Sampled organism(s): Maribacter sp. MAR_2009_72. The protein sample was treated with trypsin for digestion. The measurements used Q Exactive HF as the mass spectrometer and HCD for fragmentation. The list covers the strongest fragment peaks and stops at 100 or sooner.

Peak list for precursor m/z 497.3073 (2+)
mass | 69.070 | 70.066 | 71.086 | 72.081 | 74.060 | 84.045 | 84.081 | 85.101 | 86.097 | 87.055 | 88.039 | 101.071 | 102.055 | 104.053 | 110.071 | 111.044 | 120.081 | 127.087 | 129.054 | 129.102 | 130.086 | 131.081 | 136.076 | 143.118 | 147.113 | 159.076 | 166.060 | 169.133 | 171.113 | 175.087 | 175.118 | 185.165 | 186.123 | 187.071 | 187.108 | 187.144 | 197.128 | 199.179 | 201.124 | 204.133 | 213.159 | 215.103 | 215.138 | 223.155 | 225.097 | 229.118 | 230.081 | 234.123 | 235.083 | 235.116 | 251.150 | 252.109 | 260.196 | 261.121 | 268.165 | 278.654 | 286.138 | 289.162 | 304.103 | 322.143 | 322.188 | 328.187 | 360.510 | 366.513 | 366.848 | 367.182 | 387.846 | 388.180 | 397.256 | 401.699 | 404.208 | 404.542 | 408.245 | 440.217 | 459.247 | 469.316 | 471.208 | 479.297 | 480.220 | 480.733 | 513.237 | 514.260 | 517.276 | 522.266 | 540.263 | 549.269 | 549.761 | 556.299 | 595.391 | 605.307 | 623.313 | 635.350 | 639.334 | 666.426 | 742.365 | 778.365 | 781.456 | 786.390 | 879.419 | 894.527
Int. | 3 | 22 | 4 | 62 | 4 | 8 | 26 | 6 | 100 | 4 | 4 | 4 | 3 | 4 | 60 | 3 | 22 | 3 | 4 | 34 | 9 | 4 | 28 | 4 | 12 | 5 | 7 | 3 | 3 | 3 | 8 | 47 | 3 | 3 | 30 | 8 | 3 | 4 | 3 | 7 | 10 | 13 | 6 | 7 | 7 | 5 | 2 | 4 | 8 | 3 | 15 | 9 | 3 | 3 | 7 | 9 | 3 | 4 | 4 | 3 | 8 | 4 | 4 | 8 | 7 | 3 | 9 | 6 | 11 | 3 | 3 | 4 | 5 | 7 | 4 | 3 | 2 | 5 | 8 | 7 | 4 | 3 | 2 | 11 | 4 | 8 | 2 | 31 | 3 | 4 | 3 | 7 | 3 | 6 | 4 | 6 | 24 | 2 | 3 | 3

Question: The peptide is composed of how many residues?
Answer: The peptide has 9 residues.

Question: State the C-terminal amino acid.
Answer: Lysine, K.

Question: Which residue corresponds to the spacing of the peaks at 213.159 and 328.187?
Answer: With a residue mass of 115.027, aspartate (D) matches the gap of 115.028.

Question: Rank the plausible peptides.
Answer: VLDAVVHIK
Assignment confidence: confident

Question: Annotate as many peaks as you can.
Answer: 147.11 (y(1)); 260.20 (y(2)); 397.26 (y(3)); 595.39 (y(5)); 666.43 (y(6)); 781.46 (y(7)); 213.16 (b(2)); 328.19 (b(3)); 129.10 (y(1)-H2O); 130.09 (y(1)-NH3); 479.30 (y(4)-NH3); 185.17 (a(2)); 286.14 (internal-DAV); 72.08 (immonium V); 84.08 (immonium K-NH3); 86.10 (immonium L/I); 88.04 (immonium D); 110.07 (immonium H)